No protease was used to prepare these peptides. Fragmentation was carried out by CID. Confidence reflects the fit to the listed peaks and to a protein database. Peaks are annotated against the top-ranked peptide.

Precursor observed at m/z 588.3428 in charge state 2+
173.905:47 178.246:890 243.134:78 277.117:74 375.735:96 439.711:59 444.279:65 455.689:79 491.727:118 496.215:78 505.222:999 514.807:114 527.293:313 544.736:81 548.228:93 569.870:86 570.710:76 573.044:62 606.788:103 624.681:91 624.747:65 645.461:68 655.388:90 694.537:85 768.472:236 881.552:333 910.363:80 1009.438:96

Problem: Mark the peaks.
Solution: b4 527.293; b5 655.388; b6 768.472; b7 881.552; y2-H2O 277.117; b6-H2O^2+ 375.735

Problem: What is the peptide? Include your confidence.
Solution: REIQKILEF [confident]

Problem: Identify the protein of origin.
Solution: Sulfotransferase 1A1 (SULT1A1, P50225), residues 202 to 210 (shared; other genes: 2).

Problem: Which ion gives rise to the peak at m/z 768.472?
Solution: m/z 768.472: b6, the first 6 residues (REIQKI), charge 1+.